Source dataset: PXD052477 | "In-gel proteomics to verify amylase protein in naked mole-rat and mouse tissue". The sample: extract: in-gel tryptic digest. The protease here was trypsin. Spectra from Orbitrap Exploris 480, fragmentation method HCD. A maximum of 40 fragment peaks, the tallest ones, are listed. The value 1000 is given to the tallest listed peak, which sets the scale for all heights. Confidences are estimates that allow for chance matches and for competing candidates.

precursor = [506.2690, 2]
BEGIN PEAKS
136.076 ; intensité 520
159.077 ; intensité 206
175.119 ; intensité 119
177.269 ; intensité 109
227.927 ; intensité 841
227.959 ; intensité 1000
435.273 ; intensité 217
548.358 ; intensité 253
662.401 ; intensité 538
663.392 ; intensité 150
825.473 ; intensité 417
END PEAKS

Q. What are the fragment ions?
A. 136.076 -> imm. Y; 159.077 -> a2; 175.119 -> y1; 435.273 -> y3; 548.358 -> y4; 662.401 -> y5; 825.473 -> y6

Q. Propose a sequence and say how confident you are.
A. DAYNIFLR [firm, 99%]

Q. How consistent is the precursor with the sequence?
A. Calculated m/z 506.2665 implies an error of +4.9 ppm.

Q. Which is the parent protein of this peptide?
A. Leucine-rich PPR motif-containing protein, mitochondrial (LRPPRC, A0A0P6J7E1, Heterocephalus glaber), residues 1051 to 1058; the same sequence is also encoded elsewhere (other genes: 1).